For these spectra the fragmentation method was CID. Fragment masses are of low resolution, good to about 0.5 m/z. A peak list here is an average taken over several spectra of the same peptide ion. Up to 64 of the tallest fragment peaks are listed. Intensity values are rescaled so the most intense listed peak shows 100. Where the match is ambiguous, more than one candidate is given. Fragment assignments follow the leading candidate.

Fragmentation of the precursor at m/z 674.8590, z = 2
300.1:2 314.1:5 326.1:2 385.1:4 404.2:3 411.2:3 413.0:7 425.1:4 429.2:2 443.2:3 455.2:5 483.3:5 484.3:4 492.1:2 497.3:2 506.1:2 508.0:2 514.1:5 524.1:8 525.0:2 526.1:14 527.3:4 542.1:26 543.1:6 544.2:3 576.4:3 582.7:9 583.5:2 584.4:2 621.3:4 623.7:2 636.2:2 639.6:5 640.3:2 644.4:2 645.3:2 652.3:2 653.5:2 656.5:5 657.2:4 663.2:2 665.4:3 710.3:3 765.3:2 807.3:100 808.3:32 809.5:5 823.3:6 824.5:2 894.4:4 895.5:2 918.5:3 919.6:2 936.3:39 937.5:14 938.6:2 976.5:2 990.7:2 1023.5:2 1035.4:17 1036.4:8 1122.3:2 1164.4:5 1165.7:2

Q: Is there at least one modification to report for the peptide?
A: No, none.

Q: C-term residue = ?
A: Histidine [H].

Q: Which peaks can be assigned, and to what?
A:
326.1 y3
455.2 y4
526.1 y5
807.3 y8
404.2 y8++
936.3 y9
1035.4 y10
1164.4 y11
582.7 y11++
314.1 b3
413.0 b4
542.1 b5
823.3 b8
894.4 b9
1023.5 b10
524.1 b5-H2O
385.1 a4
514.1 a5
525.0 b5-H2O isotope
543.1 b5 isotope
808.3 y8 isotope
895.5 b9 isotope
1036.4 y10 isotope

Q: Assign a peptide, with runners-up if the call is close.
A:
1) LAEVEPALAEVAH: very strong, 99%